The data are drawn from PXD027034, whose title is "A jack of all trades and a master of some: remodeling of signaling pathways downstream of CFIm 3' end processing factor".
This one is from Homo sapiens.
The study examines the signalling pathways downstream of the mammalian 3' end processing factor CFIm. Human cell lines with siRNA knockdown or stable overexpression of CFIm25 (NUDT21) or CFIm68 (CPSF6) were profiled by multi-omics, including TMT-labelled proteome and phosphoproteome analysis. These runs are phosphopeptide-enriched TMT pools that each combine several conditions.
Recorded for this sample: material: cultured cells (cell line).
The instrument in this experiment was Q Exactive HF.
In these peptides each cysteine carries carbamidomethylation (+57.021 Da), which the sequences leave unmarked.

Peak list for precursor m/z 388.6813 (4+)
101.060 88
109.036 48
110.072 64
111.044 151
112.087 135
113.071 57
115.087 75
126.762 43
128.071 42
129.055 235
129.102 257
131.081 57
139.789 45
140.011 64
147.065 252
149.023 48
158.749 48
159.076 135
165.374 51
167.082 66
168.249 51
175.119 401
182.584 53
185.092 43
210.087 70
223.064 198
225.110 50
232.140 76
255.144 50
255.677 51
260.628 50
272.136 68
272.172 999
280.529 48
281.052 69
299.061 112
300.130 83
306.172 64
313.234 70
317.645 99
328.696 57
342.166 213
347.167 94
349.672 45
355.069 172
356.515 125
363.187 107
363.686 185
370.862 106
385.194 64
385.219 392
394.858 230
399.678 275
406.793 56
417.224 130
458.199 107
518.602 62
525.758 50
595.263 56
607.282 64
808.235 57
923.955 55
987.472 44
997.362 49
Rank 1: unidentified